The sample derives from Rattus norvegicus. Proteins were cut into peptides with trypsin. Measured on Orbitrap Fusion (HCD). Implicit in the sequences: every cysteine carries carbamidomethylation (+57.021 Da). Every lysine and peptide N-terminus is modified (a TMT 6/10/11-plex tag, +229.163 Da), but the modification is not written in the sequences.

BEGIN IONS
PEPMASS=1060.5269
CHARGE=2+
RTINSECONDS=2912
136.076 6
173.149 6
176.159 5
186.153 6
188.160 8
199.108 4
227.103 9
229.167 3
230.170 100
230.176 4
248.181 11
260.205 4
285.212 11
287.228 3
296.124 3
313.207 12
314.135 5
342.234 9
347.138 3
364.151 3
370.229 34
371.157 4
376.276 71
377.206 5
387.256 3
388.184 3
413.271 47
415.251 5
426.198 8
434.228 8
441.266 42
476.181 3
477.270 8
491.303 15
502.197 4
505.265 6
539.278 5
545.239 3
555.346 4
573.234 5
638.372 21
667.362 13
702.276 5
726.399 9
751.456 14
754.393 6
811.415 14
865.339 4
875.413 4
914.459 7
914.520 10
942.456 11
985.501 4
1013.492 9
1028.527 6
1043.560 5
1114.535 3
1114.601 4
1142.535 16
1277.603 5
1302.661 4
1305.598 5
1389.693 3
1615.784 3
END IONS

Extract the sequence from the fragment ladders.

Precursor m/z = 1060.5269, charge = 2+, neutral mass = 2119.039 Da.

y ions: C-terminus first, starting mass water plus a proton (19.018):
y1 376.276: +357.258 = K(+229.16)
y2 491.303: +115.027 = D
y3 638.372: +147.069 = F
y4 751.456: +113.084 = L/I
y5 914.520: +163.064 = Y
y6 1043.560: +129.040 = E
y7 1114.601: +71.041 = A
y9 1302.661: +188.060 = a gap, perhaps G + M, or S + T
y10 1389.693: +87.032 = S
y12 1615.784: +226.091 = a gap, perhaps E + P
Gap between the last y ion and the whole peptide (MH+): 504.26 = a gap, perhaps M(+15.99) + Q, after taking off the terminal +229.16

Starting from a proton (1.007), the b series reads from the N-terminus:
b1 377.206: +376.199 = M(+15.99) with the terminal +229.16
b2 434.228: +57.022 = G
b3 505.265: +71.037 = A
b(n) 875.413: +370.148 = an unresolved gap

The complement of y 1302.661 lies 57.02 from b 875.413: G
The complement of y 1114.601 lies 131.04 from b 875.413: M

So far the sequence reads M[+15.9949]GA[gap 226.091]SGMAEYLFDK, with masses in place of the unread parts. Any L could be I.

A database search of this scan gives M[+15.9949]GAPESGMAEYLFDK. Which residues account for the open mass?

PE weighs 226.095, for the gap of 226.091.
Its calculated mass is 2119.037 Da, and the precursor gives 2119.039.

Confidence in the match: confident, 99%
Peak labels: 376.276: y1, 491.303: y2, 638.372: y3, 751.456: y4, 914.520: y5, 1043.560: y6, 1114.601: y7, 1302.661: y9, 1389.693: y10, 1615.784: y12, 377.206: b1, 434.228: b2, 505.265: b3, 875.413: b7, 370.229: b2-CH4SO, 441.266: b3-CH4SO, 667.362: b5-CH4SO, 754.393: b6-CH4SO, 811.415: b7-CH4SO, 942.456: b8-CH4SO, 1013.492: b9-CH4SO, 1142.535: b10-CH4SO, 1305.598: b11-CH4SO, 477.270: a3, 1028.527: parent-CH4SO++, 296.124: internal PES-H2O, 314.135: internal PES, 347.138: internal SGMA, 364.151: internal AEY, 371.157: internal PESG, 502.197: internal PESGM, 573.234: internal PESGMA, 136.076: imm(Y), 230.170: intact tag